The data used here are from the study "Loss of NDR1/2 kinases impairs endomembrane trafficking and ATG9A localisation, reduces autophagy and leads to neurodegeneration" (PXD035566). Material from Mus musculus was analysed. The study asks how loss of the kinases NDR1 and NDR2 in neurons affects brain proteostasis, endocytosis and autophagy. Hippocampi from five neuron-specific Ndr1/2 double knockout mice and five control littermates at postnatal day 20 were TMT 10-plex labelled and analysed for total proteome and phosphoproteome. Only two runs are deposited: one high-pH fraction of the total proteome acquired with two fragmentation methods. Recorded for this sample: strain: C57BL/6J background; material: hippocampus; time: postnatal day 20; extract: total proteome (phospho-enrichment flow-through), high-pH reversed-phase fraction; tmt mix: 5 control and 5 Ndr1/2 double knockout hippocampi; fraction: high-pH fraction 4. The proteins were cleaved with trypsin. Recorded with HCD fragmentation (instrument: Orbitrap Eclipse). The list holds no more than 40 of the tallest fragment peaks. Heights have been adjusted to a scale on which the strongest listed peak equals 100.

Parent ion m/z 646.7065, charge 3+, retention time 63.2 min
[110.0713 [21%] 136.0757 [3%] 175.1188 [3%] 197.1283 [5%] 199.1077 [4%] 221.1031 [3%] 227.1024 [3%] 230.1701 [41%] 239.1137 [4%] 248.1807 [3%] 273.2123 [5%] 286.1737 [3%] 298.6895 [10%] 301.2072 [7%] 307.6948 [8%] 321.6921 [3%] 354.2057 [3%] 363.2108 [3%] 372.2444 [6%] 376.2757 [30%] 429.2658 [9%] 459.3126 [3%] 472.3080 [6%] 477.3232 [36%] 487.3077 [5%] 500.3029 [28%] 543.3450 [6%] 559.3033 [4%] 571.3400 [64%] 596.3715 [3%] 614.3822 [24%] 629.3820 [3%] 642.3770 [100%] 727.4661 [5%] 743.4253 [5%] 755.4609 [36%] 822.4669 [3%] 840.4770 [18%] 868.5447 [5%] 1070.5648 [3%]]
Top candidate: [TMT6plex]-AAGAAAIITEPEHTK[TMT6plex]
Conf.: 99%
Close rivals: none
Precursor mass error: -0.6 ppm; Bonds covered: 13 of 14
Explained peaks: 110.0713 [immonium H], 199.1077 [int EP-CO], 221.1031 [int HT-H2O], 227.1024 [int EP], 230.1701 [whole tag], 239.1137 [int HT], 273.2123 [a1], 298.6895 [y3-H2O^2], 301.2072 [b1], 307.6948 [y3^2], 363.2108 [y4-H2O^2], 372.2444 [b2], 376.2757 [y1], 429.2658 [b3], 459.3126 [y2-H2O], 472.3080 [a4], 477.3232 [y2], 500.3029 [b4], 543.3450 [a5], 571.3400 [b5], 596.3715 [y3-H2O], 614.3822 [y3], 642.3770 [b6], 727.4661 [a7], 743.4253 [y4], 755.4609 [b7], 822.4669 [y5-H2O], 840.4770 [y5], 868.5447 [b8], 1070.5648 [y7]